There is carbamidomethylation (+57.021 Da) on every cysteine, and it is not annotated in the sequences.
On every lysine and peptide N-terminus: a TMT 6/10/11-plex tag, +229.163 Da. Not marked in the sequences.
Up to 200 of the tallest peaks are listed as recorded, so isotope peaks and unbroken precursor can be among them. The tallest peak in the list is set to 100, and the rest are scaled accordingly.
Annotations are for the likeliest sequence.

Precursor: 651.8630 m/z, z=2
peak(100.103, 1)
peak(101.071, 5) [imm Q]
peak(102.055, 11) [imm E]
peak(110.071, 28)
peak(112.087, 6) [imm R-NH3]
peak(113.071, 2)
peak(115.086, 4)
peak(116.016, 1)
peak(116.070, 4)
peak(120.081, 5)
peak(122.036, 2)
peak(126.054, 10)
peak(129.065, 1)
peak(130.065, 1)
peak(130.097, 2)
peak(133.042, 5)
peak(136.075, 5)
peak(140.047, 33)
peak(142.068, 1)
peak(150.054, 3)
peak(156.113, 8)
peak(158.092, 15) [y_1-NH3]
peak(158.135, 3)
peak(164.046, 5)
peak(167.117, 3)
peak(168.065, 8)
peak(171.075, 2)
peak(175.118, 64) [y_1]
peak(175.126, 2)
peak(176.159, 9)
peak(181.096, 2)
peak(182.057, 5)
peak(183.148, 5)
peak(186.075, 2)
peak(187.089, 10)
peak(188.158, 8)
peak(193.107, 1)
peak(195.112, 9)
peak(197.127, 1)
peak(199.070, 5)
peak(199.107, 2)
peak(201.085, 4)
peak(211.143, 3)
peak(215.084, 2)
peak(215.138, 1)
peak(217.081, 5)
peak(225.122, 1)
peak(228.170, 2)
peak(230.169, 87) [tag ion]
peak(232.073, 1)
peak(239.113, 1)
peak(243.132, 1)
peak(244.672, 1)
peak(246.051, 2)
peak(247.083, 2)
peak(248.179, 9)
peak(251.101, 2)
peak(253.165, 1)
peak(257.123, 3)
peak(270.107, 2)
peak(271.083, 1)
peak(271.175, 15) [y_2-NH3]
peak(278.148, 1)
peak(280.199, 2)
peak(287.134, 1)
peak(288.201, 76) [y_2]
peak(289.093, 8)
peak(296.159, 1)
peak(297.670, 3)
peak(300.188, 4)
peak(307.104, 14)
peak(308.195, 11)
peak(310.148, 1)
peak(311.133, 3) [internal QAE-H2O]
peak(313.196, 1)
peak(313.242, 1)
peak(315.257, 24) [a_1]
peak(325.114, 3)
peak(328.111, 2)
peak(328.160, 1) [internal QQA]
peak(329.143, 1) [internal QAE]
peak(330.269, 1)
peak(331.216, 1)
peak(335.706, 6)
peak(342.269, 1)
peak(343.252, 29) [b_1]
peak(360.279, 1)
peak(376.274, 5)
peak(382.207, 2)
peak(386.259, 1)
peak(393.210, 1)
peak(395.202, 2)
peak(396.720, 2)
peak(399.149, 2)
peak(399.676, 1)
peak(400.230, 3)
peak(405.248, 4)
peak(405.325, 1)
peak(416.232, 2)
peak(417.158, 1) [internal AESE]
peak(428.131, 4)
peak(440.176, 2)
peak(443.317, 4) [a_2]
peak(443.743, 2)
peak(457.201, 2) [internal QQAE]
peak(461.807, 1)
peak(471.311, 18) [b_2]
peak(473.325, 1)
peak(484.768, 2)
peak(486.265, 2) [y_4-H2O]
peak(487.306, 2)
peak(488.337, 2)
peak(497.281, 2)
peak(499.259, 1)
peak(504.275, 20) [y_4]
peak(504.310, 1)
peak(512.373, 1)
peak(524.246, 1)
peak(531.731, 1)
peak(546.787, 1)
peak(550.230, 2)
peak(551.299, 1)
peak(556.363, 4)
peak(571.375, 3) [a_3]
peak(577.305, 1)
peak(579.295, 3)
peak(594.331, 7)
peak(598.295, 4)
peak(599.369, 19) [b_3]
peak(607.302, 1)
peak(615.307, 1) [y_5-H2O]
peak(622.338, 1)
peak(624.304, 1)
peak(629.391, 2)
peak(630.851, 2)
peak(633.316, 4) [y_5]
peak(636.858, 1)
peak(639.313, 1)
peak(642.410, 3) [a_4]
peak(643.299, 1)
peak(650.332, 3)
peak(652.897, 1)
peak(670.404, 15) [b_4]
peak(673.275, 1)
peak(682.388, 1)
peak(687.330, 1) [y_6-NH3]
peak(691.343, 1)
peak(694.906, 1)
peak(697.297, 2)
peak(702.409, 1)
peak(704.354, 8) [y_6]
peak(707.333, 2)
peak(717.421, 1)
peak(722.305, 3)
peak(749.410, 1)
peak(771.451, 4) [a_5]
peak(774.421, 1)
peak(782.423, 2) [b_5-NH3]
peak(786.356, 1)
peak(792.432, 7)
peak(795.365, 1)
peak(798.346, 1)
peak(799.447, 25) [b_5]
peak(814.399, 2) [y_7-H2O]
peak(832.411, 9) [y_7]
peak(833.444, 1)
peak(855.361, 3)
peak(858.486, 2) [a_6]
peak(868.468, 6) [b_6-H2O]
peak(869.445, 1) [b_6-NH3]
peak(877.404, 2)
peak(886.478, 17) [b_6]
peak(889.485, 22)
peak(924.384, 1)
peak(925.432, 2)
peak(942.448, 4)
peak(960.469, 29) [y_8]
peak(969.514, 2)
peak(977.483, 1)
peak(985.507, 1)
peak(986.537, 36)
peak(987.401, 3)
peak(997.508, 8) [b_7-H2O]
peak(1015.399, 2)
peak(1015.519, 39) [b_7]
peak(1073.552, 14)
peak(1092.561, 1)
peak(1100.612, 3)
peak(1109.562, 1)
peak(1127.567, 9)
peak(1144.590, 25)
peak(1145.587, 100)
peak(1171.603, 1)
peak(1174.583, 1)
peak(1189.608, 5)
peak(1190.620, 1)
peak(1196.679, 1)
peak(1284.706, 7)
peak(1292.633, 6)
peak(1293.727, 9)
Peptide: IQQAESELR, probability 99%
Calculated mass: 1301.7142 Da
Error: -2.1 ppm
Matched intensity: 46%
Species: Nematostella vectensis
Residues the ladder does not order: none

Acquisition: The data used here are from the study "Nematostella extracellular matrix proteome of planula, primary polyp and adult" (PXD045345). Species of origin: Nematostella vectensis. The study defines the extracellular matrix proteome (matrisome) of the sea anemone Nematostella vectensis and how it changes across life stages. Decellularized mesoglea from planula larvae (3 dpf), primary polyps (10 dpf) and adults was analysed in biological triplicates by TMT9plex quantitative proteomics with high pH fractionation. Conditions of this sample: material: decellularized mesoglea (extracellular matrix). Proteins were subjected to digestion with trypsin. The instrument in this experiment was Q Exactive.